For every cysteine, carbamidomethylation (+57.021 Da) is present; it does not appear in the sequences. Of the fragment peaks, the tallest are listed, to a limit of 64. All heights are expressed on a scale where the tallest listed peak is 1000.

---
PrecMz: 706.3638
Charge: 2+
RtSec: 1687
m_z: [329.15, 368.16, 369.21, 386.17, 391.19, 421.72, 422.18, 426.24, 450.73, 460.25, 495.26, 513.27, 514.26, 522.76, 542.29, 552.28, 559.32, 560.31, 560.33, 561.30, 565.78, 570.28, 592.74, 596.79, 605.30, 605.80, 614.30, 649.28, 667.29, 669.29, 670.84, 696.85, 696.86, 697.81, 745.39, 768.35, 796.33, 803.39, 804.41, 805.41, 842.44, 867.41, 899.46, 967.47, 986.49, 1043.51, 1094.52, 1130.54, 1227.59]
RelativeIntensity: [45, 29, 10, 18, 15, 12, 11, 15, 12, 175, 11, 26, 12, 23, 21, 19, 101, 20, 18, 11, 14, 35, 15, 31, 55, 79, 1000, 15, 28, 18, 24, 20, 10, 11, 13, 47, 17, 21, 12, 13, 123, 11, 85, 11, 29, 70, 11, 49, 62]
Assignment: ALPSGSGPGEVPTSR (confident, 99%)
Modified residues: none | Chemical formula: C59H98N18O22 | Calculated monoisotopic mass: 1410.7103 Da | Mass error: +1.9 ppm | Share of listed intensity explained: 83% | Bonds covered: 10 of 14 | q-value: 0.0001 | Taxon: Homo sapiens | Neutral mass: 1410.713 Da | Stretches of unproven order: G9-E10, P12-R15
Assigned peaks: 614.30 y13^2; 460.25 y4; 842.44 y8; 559.32 y5; 899.46 y9; 605.80 y13-NH3^2; 1043.51 y11; 1227.59 y13; 605.30 y13-H2O^2; 1130.54 y12; 329.15 int(PSGS); 570.28 b7; 986.49 y10; 513.27 b6; 670.84 y14^2; 542.29 y5-NH3; 552.28 b7-H2O; 386.17 int(PSGSG); 426.24 b5; 565.78 y12^2; 745.39 y7; 421.72 y8^2; 495.26 b6-H2O; 369.21 b4

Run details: Sampled organism(s): Homo sapiens. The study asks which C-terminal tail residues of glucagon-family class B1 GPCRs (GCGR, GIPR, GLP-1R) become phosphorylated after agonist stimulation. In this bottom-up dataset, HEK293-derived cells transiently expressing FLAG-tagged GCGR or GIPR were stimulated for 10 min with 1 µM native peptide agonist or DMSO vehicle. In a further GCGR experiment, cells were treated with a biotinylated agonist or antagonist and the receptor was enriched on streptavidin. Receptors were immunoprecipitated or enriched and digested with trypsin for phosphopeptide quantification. Sample conditions: strain: FreeStyle 293-F; material: cells; treatment: GIP (1-42); dose: 1 µM; time: 10 min. Enzymatic digestion was performed using trypsin.